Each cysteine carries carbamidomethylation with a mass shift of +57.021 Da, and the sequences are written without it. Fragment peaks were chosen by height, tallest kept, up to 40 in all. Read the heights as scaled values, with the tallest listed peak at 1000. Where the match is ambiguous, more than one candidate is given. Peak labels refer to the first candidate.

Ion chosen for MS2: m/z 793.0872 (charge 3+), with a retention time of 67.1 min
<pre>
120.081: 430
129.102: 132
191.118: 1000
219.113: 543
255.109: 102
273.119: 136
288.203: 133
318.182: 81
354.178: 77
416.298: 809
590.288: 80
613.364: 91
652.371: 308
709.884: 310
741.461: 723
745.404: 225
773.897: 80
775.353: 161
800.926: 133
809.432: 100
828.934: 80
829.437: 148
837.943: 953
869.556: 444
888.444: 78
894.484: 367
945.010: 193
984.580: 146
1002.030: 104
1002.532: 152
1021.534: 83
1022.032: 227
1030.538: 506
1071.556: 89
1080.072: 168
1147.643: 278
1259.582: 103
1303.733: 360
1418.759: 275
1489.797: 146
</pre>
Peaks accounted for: a2 = 191.118; y15²⁺ = 837.943; y3 = 416.298; y6 = 741.461; b2 = 219.113; y19²⁺ = 1030.538; y7 = 869.556; immonium F = 120.081; y16²⁺ = 894.484; y11 = 1303.733; y12²⁺ = 709.884; y11²⁺ = 652.371; y9 = 1147.643; y12 = 1418.759; y19-NH3²⁺ = 1022.032; y13²⁺ = 745.404; y17²⁺ = 945.010; y20²⁺ = 1080.072; y18²⁺ iso1 = 1002.532; y15-NH3²⁺ = 829.437; y8 = 984.580; y13 = 1489.797; int(GNT) = 273.119; y14-NH3²⁺ = 800.926; y1-H2O = 129.102; y18²⁺ = 1002.030; int(GNT-H2O) = 255.109; y14²⁺ = 809.432; y20-NH3²⁺ = 1071.556; y19-H2O²⁺ = 1021.534; b3 = 318.182; y15-H2O²⁺ = 828.934; b6 = 590.288
Best hit: AFVGNTIGQAN[Deamidated]GVYDKPLDLRK
Estimated confidence: confident, 99%
Molecular formula: C106H169N29O33 | Monoisotopic mass: 2376.2438 Da | Error: -1.7 ppm | Share of listed intensity explained: 93% | Cleavages seen: 15 of 21 | Source protein: Thylakoid lumenal 17.4 kDa protein (KIW84_052352, A0A9D4WPU8) | Observed mass: 2376.240 Da

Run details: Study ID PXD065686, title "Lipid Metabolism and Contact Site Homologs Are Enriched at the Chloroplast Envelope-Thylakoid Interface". Taxon: Lathyrus oleraceus. The sample: material: chloroplast membrane fraction; extract: sucrose gradient membrane fraction, in-gel tryptic digest. Proteolysis was carried out with trypsin. For these measurements the instrument was Orbitrap Eclipse.